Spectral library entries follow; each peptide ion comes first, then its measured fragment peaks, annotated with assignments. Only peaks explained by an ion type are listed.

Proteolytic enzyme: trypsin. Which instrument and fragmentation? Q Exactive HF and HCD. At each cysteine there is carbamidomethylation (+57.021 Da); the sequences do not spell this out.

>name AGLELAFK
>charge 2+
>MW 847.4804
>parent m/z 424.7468
#m/z,Relative %,assignment
120.081,38,imm F
129.066,25,b2+
129.102,29,y1-H2O+
130.086,18,y1-NH3+
143.118,41,internal GL-CO
147.113,38,y1+
171.112,13,internal GL
185.128,5,internal LA
191.118,3,internal AF-CO
214.155,2,a3+
215.139,17,internal LE-CO
219.114,3,internal AF
242.149,10,b3+
243.133,32,internal LE
276.170,8,y2-H2O+
294.181,60,y2+
296.160,8,internal ELA-H2O
300.155,14,internal GLE
314.171,21,internal ELA
332.196,3,internal LAF
356.217,7,internal LEL
360.717,4,y6++
365.219,45,y3+
371.191,9,b4+
413.239,8,internal GLEL
415.744,2,precursor-H2O++
427.256,5,internal LELA
456.280,6,a5+
461.241,4,internal ELAF
478.302,55,y4+
484.276,9,b5+
589.336,22,y5-H2O+
607.344,100,y5+
720.429,25,y6+
759.442,2,y7-H2O+
777.448,58,y7+
Match probability: 99%

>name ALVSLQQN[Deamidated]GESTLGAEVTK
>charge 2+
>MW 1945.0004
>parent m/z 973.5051
#m/z,Relative %,assignment
129.102,10,y1-H2O+
147.113,12,y1+
157.133,35,a2+
173.128,17,internal SL-CO
185.128,63,b2+
187.107,13,internal VS
201.123,13,internal SL
242.149,12,internal LQ
248.160,25,y2+
254.150,10,internal TLG-H2O
257.124,10,internal QQ
272.160,8,internal TLG
282.181,12,internal LVS-H2O
284.196,25,b3+
300.191,5,internal LVS
329.181,12,internal SLQ
347.228,15,y3+
353.218,39,b4-H2O+
371.229,26,b4+
428.251,5,internal VSLQ
456.318,7,a5+
466.302,21,b5-H2O+
476.271,19,y4+
484.312,10,b5+
547.308,10,y5+
604.330,50,y6+
612.372,8,b6+
658.819,5,y13-H2O++
667.823,6,y13++
717.415,19,y7+
722.848,17,y14-H2O++
740.436,6,b7+
818.463,15,y8+
905.493,30,y9+
1034.535,13,y10+
1091.554,40,y11+
1188.574,9,y12-H2O+
1206.585,100,y12+
1316.629,16,y13-H2O+
1317.615,51,y13-NH3+
1334.640,48,y13+
1444.701,11,y14-H2O+
1445.677,43,y14-NH3+
1462.701,29,y14+
1575.784,13,y15+
1645.790,6,y16-NH3+
1662.820,20,y16+
Match probability: 99%